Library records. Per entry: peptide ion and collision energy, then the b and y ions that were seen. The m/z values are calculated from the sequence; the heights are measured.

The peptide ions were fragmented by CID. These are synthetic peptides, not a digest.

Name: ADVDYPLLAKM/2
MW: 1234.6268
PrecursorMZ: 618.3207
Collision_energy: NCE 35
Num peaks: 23
187.071 5 b(2)
278.153 47 y(2)
286.140 8 b(3)
288.183 1 y(5)^2
349.190 18 y(3)
401.167 14 b(4)
418.241 5 y(7)^2
462.274 21 y(4)
475.754 3 y(8)^2
525.289 44 y(9)^2
543.795 13 b(10)^2
564.230 47 b(5)
575.359 13 y(5)
582.802 32 y(10)^2
661.283 100 b(6)
672.411 63 y(6)
774.367 12 b(7)
835.475 33 y(7)
887.451 26 b(8)
950.502 42 y(8)
958.488 99 b(9)
1049.570 13 y(9)
1086.583 14 b(10)

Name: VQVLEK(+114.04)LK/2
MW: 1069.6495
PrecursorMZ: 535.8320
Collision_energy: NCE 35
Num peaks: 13
228.134 44 b(2)
260.197 3 y(2)
327.203 23 b(3)
422.269 2 y(6)^2
440.287 6 b(4)
486.298 8 y(7)^2
502.335 10 y(3)
569.329 4 b(5)
631.377 23 y(4)
744.461 50 y(5)
811.467 3 b(6)
843.530 100 y(6)
924.551 8 b(7)

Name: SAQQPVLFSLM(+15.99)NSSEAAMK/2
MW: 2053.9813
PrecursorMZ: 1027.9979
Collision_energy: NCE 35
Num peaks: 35
349.190 3 y(3)
415.194 8 b(4)
420.228 5 y(4)
492.710 2 y(9)^2
512.246 2 b(5)
549.270 4 y(5)
592.768 7 y(11)^2
611.315 9 b(6)
636.302 6 y(6)
722.844 6 y(13)^2
723.334 8 y(7)
724.399 20 b(7)
772.378 1 y(14)^2
820.905 20 y(15)^2
837.377 8 y(8)
871.467 40 b(8)
884.934 8 y(16)^2
948.963 16 y(17)^2
958.499 8 b(9)
984.412 44 y(9)
1071.583 8 b(10)
1097.497 27 y(10)
1184.529 100 y(11)
1218.619 8 b(11)
1331.597 87 y(12)
1332.662 36 b(12)
1419.694 2 b(13)
1444.681 52 y(13)
1543.750 14 y(14)
1635.768 3 b(15)
1640.802 95 y(15)
1706.805 2 b(16)
1768.861 1 y(16)
1777.843 5 b(17)
1908.883 7 b(18)

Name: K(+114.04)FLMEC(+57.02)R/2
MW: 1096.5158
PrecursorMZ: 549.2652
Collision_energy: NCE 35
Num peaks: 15
175.119 3 y(1)
317.673 1 b(4)^2
335.150 35 y(2)
354.662 2 y(5)^2
390.214 33 b(2)
428.196 2 y(6)^2
462.209 1 b(6)^2
464.192 29 y(3)
503.298 48 b(3)
595.233 63 y(4)
634.338 16 b(4)
708.317 100 y(5)
763.381 18 b(5)
855.385 13 y(6)
923.411 5 b(6)

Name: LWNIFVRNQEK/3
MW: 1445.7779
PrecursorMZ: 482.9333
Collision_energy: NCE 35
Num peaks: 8
300.171 19 b(2)
414.214 2 b(3)
460.751 8 y(7)^2
517.293 8 y(8)^2
518.257 3 y(4)
574.315 100 y(9)^2
650.844 1 b(10)^2
667.354 32 y(10)^2

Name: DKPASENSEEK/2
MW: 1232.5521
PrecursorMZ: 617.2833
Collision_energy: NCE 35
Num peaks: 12
244.129 8 b(2)
276.155 4 y(2)
368.161 2 y(6)^2
495.722 12 y(9)^2
559.770 21 y(10)^2
606.273 7 y(5)
735.316 8 y(6)
822.348 6 y(7)
829.369 5 b(8)
893.385 5 y(8)
958.411 4 b(9)
990.437 100 y(9)

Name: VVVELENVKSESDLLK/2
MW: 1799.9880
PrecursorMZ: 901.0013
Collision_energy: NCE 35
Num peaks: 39
260.197 3 y(2)
298.213 3 b(3)
373.281 13 y(3)
427.255 10 b(4)
488.308 4 y(4)
505.798 1 b(9)^2
540.339 9 b(5)
549.314 2 b(10)^2
566.814 3 y(10)^2
575.340 21 y(5)
613.835 3 b(11)^2
631.335 3 y(11)^2
657.351 1 b(12)^2
669.382 13 b(6)
687.877 26 y(12)^2
704.383 10 y(6)
714.864 11 b(13)^2
752.399 30 y(13)^2
771.406 4 b(14)^2
783.425 20 b(7)
791.415 78 y(7)
801.933 100 y(14)^2
827.949 5 b(15)^2
851.467 13 y(15)^2
882.493 56 b(8)
919.509 65 y(8)
1010.588 4 b(9)
1018.578 25 y(9)
1097.620 10 b(10)
1132.621 48 y(10)
1226.663 14 b(11)
1261.663 47 y(11)
1313.695 2 b(12)
1374.747 22 y(12)
1428.722 29 b(13)
1503.790 13 y(13)
1541.806 8 b(14)
1602.859 7 y(14)
1654.890 10 b(15)